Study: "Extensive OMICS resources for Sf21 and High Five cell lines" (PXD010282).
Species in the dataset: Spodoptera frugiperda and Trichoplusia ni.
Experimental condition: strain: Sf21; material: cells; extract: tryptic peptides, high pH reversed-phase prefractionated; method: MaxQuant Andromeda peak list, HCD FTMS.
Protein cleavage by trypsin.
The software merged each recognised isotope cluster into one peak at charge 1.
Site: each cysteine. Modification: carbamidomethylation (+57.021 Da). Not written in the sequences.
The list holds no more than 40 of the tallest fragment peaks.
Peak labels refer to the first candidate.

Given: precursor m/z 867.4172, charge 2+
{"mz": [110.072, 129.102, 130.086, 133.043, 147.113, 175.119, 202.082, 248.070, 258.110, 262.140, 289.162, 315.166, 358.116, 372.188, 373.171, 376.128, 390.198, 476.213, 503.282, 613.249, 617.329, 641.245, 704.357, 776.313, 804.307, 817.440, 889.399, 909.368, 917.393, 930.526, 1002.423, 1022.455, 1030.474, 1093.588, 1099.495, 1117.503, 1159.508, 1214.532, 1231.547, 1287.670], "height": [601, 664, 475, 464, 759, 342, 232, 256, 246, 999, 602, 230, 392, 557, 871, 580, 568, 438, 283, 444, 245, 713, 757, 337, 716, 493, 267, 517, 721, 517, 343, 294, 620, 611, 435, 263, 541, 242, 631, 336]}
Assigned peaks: y2 = 262.140 | y3-17 = 373.171 | y1 = 147.113 | y6 = 704.357 | b8 = 917.393 | b7 = 804.307 | b6 = 641.245 | y1-18 = 129.102 | b11 = 1231.547 | b9 = 1030.474 | y9 = 1093.588 | imm H = 110.072 | b3 = 376.128 | y3 = 390.198 | y3-18 = 372.188 | y8 = 930.526 | y7 = 817.440 | y1-17 = 130.086 | a1 = 133.043 | a6 = 613.249 | b10-18 = 1099.495 | b3-18 = 358.116 | a7 = 776.313 | y11 = 1287.670 | y4 = 503.282 | a8 = 889.399 | b10 = 1117.503 | b2 = 248.070 | y5 = 617.329 | b11-17 = 1214.532 | int SN = 202.082 | int LSN = 315.166
First choice: CSQAGHYLLSNIQDK
Posterior probability: 99%
Error: -0.2 ppm
Explained intensity: 83%
Backbone bonds with an ion: 12 of 14
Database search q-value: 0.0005